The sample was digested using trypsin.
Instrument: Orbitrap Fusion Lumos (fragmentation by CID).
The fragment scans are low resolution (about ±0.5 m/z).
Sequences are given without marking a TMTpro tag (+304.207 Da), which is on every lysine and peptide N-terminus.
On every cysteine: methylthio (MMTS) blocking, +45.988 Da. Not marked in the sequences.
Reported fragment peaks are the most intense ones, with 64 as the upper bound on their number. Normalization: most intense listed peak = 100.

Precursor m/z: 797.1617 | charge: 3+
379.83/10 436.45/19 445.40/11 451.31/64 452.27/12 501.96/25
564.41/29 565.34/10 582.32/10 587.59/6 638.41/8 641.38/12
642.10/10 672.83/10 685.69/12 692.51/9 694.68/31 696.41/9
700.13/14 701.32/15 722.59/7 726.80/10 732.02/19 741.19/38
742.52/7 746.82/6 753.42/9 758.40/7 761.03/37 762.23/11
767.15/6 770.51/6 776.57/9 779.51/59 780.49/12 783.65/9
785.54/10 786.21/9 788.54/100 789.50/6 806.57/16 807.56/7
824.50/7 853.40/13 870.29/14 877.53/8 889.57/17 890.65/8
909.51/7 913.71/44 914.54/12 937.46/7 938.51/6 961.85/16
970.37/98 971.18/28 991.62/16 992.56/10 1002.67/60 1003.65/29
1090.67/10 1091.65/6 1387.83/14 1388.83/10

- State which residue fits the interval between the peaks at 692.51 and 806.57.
  For a gap of 114.06, the match is asparagine (N), with residue mass 114.04.

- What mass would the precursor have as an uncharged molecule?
  Subtract 1.00728 from the m/z and multiply the result by 3: 2388.463 Da.

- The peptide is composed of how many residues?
  Residues: 17.

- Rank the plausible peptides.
  - TVAVTIIPSIVNANQIK - 99%

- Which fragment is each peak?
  {"445.40": "b6 2+", "451.31": "y1", "452.27": "y1 isotope", "501.96": "b7 2+", "564.41": "y2", "565.34": "y2 isotope", "641.38": "b10-H2O 2+", "692.51": "y3", "694.68": "y10 2+", "700.13": "b11 2+", "758.40": "b5-H2O", "776.57": "b5", "783.65": "b13-H2O 2+", "788.54": "y4-H2O", "806.57": "y4", "877.53": "y5", "889.57": "b6", "890.65": "b6 isotope", "913.71": "b15 2+", "970.37": "b16 2+", "991.62": "y6", "1002.67": "b7", "1003.65": "b7 isotope", "1090.67": "y7", "1091.65": "y7 isotope", "1387.83": "y10", "1388.83": "y10 isotope"}

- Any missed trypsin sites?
  Zero missed sites.

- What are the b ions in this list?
  b5, b6, b7, b11, b15 and b16.

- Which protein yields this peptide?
  Copper-transporting ATPase 1 (ATP7A, Q04656), residues 124 to 140.